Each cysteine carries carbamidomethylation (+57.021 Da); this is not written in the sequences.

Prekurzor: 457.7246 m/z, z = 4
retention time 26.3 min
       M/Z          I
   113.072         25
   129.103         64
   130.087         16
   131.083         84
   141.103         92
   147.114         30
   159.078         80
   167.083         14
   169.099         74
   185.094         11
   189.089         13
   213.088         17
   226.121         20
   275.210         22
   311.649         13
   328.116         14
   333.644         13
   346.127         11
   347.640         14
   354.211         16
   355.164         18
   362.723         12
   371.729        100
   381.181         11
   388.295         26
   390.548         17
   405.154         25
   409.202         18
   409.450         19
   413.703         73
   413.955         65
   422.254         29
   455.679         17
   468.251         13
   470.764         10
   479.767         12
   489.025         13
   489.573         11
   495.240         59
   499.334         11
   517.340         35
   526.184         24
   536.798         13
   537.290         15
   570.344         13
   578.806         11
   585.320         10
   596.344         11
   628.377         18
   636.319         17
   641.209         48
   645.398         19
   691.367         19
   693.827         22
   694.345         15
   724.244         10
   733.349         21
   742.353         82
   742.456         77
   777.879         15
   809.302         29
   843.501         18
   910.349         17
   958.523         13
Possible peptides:
* ASPAPDDTDDTPQELKK [high]
Modifications: none; Formula: C76H122N20O32; Calculated mass: 1826.8534 Da; Precursor mass error: +8.7 ppm; Backbone bonds with an ion: 9 of 16; Order not fixed by the main ion series: A1-S2, P3-D9
Interpreted peaks: 129.103 [y1-H2O], 130.087 [y1-NH3], 131.083 [a2], 141.103 [int PA-CO], 147.114 [y1], 159.078 [b2], 167.083 [int SP-H2O], 169.099 [int PA], 185.094 [int SP], 213.088 [int PD], 226.121 [int PQ], 275.210 [y2], 328.116 [int PDD], 355.164 [int PQE], 362.723 [y6-H2O(2+)], 371.729 [y6(2+)], 381.181 [int PAPD], 388.295 [y3], 422.254 [y7(2+)], 468.251 [int PQEL], 470.764 [y8-H2O(2+)], 479.767 [y8(2+)], 517.340 [y4], 578.806 [y10-H2O(2+)], 596.344 [int PQELK], 628.377 [y5-NH3], 636.319 [y11-H2O(2+)], 645.398 [y5], 693.827 [y12-H2O(2+)], 742.353 [y13-H2O(2+)], 742.456 [y6], 777.879 [y14-H2O(2+)], 843.501 [y7], 958.523 [y8]

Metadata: The material is from Homo sapiens. Proteins were proteolysed with trypsin. Ion dissociation was performed by HCD.